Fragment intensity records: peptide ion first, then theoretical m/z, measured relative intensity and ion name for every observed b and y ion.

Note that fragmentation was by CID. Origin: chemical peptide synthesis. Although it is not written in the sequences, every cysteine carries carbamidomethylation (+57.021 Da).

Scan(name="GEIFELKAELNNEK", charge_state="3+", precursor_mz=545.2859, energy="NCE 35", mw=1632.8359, peak_list=[
    (817.405, 9, "y7"),
    (746.368, 5, "y6"),
    (744.372, 4, "b13++"),
    (724.393, 100, "y12++"),
    (689.350, 7, "b6"),
    (679.851, 1, "b12++"),
    (667.851, 96, "y11++"),
    (622.830, 3, "b11++"),
    (617.325, 11, "y5"),
    (594.317, 39, "y10++"),
    (576.266, 4, "b5"),
    (565.808, 4, "b10++"),
    (529.796, 8, "y9++"),
    (509.266, 8, "b9++"),
    (504.241, 8, "y4"),
    (473.254, 7, "y8++"),
    (447.224, 7, "b4"),
    (409.226, 9, "b7++"),
    (390.198, 1, "y3"),
    (309.166, 1, "y5++"),
    (300.155, 12, "b3"),
    (187.071, 9, "b2")
])

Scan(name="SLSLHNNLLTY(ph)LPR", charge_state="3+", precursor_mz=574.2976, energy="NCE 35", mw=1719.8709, peak_list=[
    (992.552, 10, "b9"),
    (879.468, 26, "b8"),
    (842.417, 33, "y6"),
    (773.887, 1, "b13++"),
    (766.384, 6, "b7"),
    (760.885, 34, "y12++"),
    (729.333, 100, "y5"),
    (725.361, 4, "b12++"),
    (717.369, 3, "y11++"),
    (668.818, 6, "b11++"),
    (660.827, 3, "y10++"),
    (652.341, 5, "b6"),
    (628.285, 26, "y4"),
    (547.304, 30, "b10++"),
    (538.298, 19, "b5"),
    (535.276, 5, "y8++"),
    (496.780, 67, "b9++"),
    (478.254, 3, "y7++"),
    (440.238, 34, "b8++"),
    (421.712, 33, "y6++"),
    (401.239, 1, "b4"),
    (385.256, 6, "y3"),
    (365.170, 34, "y5++"),
    (288.155, 1, "b3"),
    (272.172, 5, "y2"),
    (269.653, 1, "b5++"),
    (201.123, 4, "b2")
])

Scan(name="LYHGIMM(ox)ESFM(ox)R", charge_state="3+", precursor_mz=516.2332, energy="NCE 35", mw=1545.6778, peak_list=[
    (862.395, 3, "b7"),
    (832.333, 3, "y6"),
    (717.304, 3, "y11++"),
    (715.360, 17, "b6"),
    (686.790, 3, "b11++"),
    (685.297, 31, "y5"),
    (635.773, 7, "y10++"),
    (584.319, 17, "b5"),
    (556.255, 34, "y4"),
    (539.738, 17, "b9++"),
    (496.222, 31, "b8++"),
    (482.190, 72, "y7++"),
    (469.223, 28, "y3"),
    (431.701, 100, "b7++"),
    (416.670, 17, "y6++"),
    (414.214, 10, "b3"),
    (322.154, 7, "y2"),
    (278.631, 7, "y4++"),
    (277.155, 21, "b2")
])

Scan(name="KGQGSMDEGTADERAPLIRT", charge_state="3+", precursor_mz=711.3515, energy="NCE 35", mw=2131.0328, peak_list=[
    (1177.479, 22, "b12"),
    (1006.995, 1, "b19++"),
    (1002.476, 61, "y19++"),
    (973.965, 7, "y18++"),
    (955.568, 5, "y8"),
    (928.944, 3, "b18++"),
    (909.936, 28, "y17++"),
    (890.367, 1, "b9"),
    (881.425, 9, "y16++"),
    (872.402, 7, "b17++"),
    (837.909, 9, "y15++"),
    (833.346, 4, "b8"),
    (826.526, 1, "y7"),
    (815.860, 1, "b16++"),
    (772.389, 14, "y14++"),
    (767.334, 3, "b15++"),
    (731.815, 2, "b14++"),
    (714.876, 7, "y13++"),
    (704.303, 4, "b7"),
    (670.425, 9, "y6"),
    (653.764, 3, "b13++"),
    (650.354, 24, "y12++"),
    (621.844, 2, "y11++"),
    (599.388, 10, "y5"),
    (589.276, 2, "b6"),
    (571.320, 3, "y10++"),
    (535.801, 1, "y9++"),
    (531.730, 1, "b11++"),
    (502.335, 1, "y4"),
    (478.288, 100, "y8++"),
    (413.767, 14, "y7++"),
    (389.251, 2, "y3")
])

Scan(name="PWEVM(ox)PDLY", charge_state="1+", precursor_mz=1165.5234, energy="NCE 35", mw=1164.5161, peak_list=[
    (1068.471, 2, "y8"),
    (984.450, 100, "b8"),
    (882.391, 2, "y7"),
    (871.365, 32, "b7"),
    (756.339, 7, "b6"),
    (753.349, 6, "y6"),
    (659.286, 70, "b5"),
    (654.280, 19, "y5"),
    (512.250, 14, "b4"),
    (507.245, 18, "y4"),
    (413.182, 18, "b3")
])

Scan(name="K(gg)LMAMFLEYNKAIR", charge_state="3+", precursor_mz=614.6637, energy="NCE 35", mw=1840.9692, peak_list=[
    (1078.542, 2, "b8"),
    (1006.568, 2, "y8"),
    (949.500, 2, "b7"),
    (893.484, 7, "y7"),
    (836.416, 6, "b6"),
    (834.436, 2, "b13++"),
    (800.423, 9, "y13++"),
    (777.894, 2, "b12++"),
    (764.441, 7, "y6"),
    (743.881, 100, "y12++"),
    (689.347, 2, "b5"),
    (678.361, 14, "y11++"),
    (642.842, 8, "y10++"),
    (601.378, 4, "y5"),
    (577.322, 32, "y9++"),
    (558.307, 2, "b4"),
    (503.788, 4, "y8++"),
    (487.335, 8, "y4"),
    (447.246, 2, "y7++"),
    (382.724, 4, "y6++"),
    (359.240, 4, "y3"),
    (356.229, 7, "b2"),
    (288.203, 1, "y2")
])

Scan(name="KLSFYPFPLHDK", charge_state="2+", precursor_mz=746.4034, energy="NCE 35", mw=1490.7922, peak_list=[
    (1363.704, 14, "y11"),
    (1345.694, 8, "b11"),
    (1250.620, 35, "y10"),
    (1230.667, 12, "b10"),
    (1163.588, 11, "y9"),
    (1093.608, 19, "b9"),
    (1016.520, 32, "y8"),
    (980.524, 2, "b8"),
    (883.471, 23, "b7"),
    (853.457, 100, "y7"),
    (756.404, 5, "y6"),
    (682.356, 48, "y11++"),
    (673.351, 46, "b11++"),
    (639.350, 33, "b5"),
    (625.814, 5, "y10++"),
    (615.837, 18, "b10++"),
    (609.336, 27, "y5"),
    (582.298, 8, "y9++"),
    (512.283, 4, "y4"),
    (508.764, 1, "y8++"),
    (476.287, 6, "b4"),
    (442.239, 2, "b7++"),
    (427.232, 3, "y7++"),
    (399.199, 7, "y3"),
    (368.705, 2, "b6++"),
    (329.218, 4, "b3"),
    (262.140, 5, "y2"),
    (242.186, 5, "b2")
])

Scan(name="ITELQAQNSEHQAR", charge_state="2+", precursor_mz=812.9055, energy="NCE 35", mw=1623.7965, peak_list=[
    (1450.692, 10, "b13"),
    (1410.672, 3, "y12"),
    (1379.655, 12, "b12"),
    (1281.629, 7, "y11"),
    (1251.596, 17, "b11"),
    (1168.545, 43, "y10"),
    (1114.537, 3, "b10"),
    (1040.487, 100, "y9"),
    (985.495, 3, "b9"),
    (969.450, 56, "y8"),
    (898.463, 4, "b8"),
    (841.391, 55, "y7"),
    (784.420, 7, "b7"),
    (756.363, 23, "y13++"),
    (727.348, 32, "y6"),
    (705.840, 29, "y12++"),
    (656.361, 8, "b6"),
    (641.318, 30, "y11++"),
    (640.316, 17, "y5"),
    (585.324, 14, "b5"),
    (520.747, 5, "y9++"),
    (511.274, 39, "y4"),
    (457.266, 7, "b4"),
    (374.215, 16, "y3"),
    (344.182, 11, "b3"),
    (246.156, 5, "y2")
])

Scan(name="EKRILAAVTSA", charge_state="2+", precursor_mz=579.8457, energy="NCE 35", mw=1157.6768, peak_list=[
    (982.604, 11, "b9"),
    (901.547, 3, "y9"),
    (881.557, 100, "b8"),
    (782.488, 27, "b7"),
    (745.445, 2, "y8"),
    (711.451, 16, "b6"),
    (640.414, 14, "b5"),
    (535.322, 61, "b10++"),
    (527.330, 7, "b4"),
    (519.277, 6, "y6"),
    (515.324, 16, "y10++"),
    (491.806, 80, "b9++"),
    (451.277, 2, "y9++"),
    (448.240, 8, "y5"),
    (441.282, 31, "b8++"),
    (414.246, 15, "b3"),
    (391.748, 3, "b7++"),
    (377.203, 6, "y4"),
    (356.229, 2, "b6++"),
    (278.135, 20, "y3"),
    (177.087, 6, "y2")
])

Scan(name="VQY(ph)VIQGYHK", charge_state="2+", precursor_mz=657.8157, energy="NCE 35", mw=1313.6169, peak_list=[
    (1168.519, 13, "b9"),
    (1087.497, 100, "y8"),
    (1031.460, 10, "b8"),
    (868.396, 4, "b7"),
    (844.468, 40, "y7"),
    (811.375, 24, "b6"),
    (745.399, 39, "y6"),
    (683.316, 20, "b5"),
    (632.315, 39, "y5"),
    (608.282, 17, "y9++"),
    (584.763, 13, "b9++"),
    (570.232, 33, "b4"),
    (544.252, 17, "y8++"),
    (504.257, 61, "y4"),
    (471.164, 42, "b3"),
    (447.235, 6, "y3"),
    (284.172, 7, "y2"),
    (228.134, 14, "b2")
])

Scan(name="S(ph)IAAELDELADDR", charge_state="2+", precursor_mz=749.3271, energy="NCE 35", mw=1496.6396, peak_list=[
    (1323.535, 5, "b12"),
    (1217.564, 31, "y11"),
    (1208.508, 6, "b11"),
    (1146.527, 58, "y10"),
    (1093.481, 6, "b10"),
    (1075.490, 71, "y9"),
    (1022.444, 11, "b9"),
    (946.448, 100, "y8"),
    (909.360, 8, "b8"),
    (833.364, 79, "y7"),
    (780.318, 6, "b7"),
    (718.337, 55, "y6"),
    (665.828, 3, "y12++"),
    (665.291, 8, "b6"),
    (609.286, 32, "y11++"),
    (589.294, 53, "y5"),
    (573.767, 13, "y10++"),
    (552.207, 21, "b5"),
    (538.249, 5, "y9++"),
    (476.210, 79, "y4"),
    (473.727, 5, "y8++"),
    (423.164, 16, "b4"),
    (417.185, 2, "y7++"),
    (405.173, 60, "y3"),
    (359.672, 5, "y6++"),
    (352.127, 61, "b3"),
    (290.146, 26, "y2"),
    (281.090, 11, "b2")
])